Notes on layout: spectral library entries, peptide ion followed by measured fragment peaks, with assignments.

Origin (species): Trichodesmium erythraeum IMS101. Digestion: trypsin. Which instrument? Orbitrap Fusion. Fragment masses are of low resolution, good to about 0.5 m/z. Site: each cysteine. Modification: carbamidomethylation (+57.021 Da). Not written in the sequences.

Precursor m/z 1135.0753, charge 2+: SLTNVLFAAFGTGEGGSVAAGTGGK
201.07 19 b2
216.14 20
261.17 24 y3
284.14 18 b3-H2O
315.13 30
327.18 14
332.13 15
344.15 12 y4-H2O
362.15 19 y4
384.19 13
398.18 32 b4-H2O
401.21 17 y5-H2O
416.18 23 b4
419.23 67 y5
428.17 17
453.20 12
470.23 29
472.23 13 y6-H2O
480.15 19
487.24 17 a5
490.24 60 y6
491.24 12 y6 13C
497.26 33 b5-H2O
498.21 34 b5-NH3
515.24 50 b5
528.20 13
541.30 14
543.22 17 y7-H2O
561.28 100 y7
562.23 25 y7 13C
583.26 21
610.29 21 b6-H2O
611.29 25 b6-NH3
616.35 12
617.28 16
628.34 14 b6
660.30 24 y8
661.38 13 y8 13C
730.33 13 y9-NH3
747.32 33 y9
748.39 13 y9 13C
757.34 13 b7-H2O
758.34 12
804.40 26 y10
828.40 14 b8-H2O
845.30 13
846.44 17 b8
861.38 53 y11
862.40 23 y11 13C
917.38 12 b9
1047.46 41 y13
1048.41 13 y13 13C
1148.53 15 y14
1166.51 14
1187.48 14
1205.52 71 y15
1206.48 33 y15 13C
1352.60 32 y16
1353.54 35
1423.66 24 y17
1424.66 19 y17 13C
1494.64 17 y18
1495.63 18 y18 13C
1642.70 15
Posterior probability: 0.99

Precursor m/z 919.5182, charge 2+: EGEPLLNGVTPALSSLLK
130.13 16
169.11 18
175.16 21
183.12 66
199.15 19
211.15 61
227.12 39
228.13 26
270.14 18
282.18 16
288.12 18 a3
296.18 17
324.27 28
325.13 27
339.23 17
342.17 22
349.17 19
355.14 18 y3-H2O
384.17 19
395.11 39 b4-H2O
396.15 29
401.19 16
410.16 17
413.21 18 b4
438.20 35
440.19 18
450.23 17
453.26 16
460.23 25 y4
480.20 18
508.20 16 b5-H2O
526.21 19 b5
534.25 17
539.31 17
547.23 36 y5
548.27 20
551.25 23
554.22 18
566.31 17
594.28 19
611.27 18 a6
626.25 16
639.31 16 b6
660.34 22 y6
661.45 18
682.33 16
684.34 16
739.94 18
740.33 16
762.96 16
828.55 100 y8
829.48 53 y8 13C
830.45 19
929.45 72 y9
930.50 36 y9 13C
1028.56 21 y10
1085.57 59 y11
1086.56 65
1183.69 18
1199.61 69 y12
1200.65 72
1201.61 20
1312.66 26 y13
1313.69 29
Posterior probability: 0.99